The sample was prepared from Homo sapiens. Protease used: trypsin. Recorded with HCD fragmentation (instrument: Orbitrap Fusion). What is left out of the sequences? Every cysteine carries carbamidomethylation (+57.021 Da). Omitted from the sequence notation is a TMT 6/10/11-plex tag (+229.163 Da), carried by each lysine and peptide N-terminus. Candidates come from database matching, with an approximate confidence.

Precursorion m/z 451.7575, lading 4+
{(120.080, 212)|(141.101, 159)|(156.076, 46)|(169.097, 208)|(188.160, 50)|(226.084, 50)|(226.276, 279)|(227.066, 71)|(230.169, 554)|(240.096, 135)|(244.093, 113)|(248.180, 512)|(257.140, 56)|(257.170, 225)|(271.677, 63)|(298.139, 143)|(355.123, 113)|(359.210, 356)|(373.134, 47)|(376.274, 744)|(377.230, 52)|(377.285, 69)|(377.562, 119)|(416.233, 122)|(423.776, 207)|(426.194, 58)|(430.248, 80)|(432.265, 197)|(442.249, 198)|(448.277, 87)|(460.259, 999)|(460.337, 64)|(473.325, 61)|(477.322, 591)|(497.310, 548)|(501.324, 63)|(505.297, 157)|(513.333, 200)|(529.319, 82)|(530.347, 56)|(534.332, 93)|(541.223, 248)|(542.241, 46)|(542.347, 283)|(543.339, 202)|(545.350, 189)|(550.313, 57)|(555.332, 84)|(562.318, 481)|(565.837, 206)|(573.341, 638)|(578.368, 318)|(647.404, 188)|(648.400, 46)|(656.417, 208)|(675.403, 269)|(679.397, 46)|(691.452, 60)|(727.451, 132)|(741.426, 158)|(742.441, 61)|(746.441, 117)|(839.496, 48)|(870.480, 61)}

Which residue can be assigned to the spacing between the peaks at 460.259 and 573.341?
Delta = 113.082; match: leucine or isoleucine (L/I) (residue mass 113.084).

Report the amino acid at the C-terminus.
Lysine, K.

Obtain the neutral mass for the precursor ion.
1803.001 Da, the result of (m/z minus 1.00728) times 4.

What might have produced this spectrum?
{"ETLPAEQDLTTK": "almost certain"}

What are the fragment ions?
460.259 b2; 376.274 y1; 573.341 b3; 477.322 y2; 230.169 intact tag; 359.210 b1; 578.368 y3; 541.223 internal PAEQD; 442.249 b2-H2O; 432.265 a2; 545.350 a3; 741.426 b5; 298.139 internal PAE; 355.123 internal EQD-H2O; 555.332 b3-H2O; 870.480 b6; 691.452 y4; 426.194 internal PAEQ; 373.134 internal EQD

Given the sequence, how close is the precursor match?
m/z (calc) = 451.7581; error = -1.2 ppm.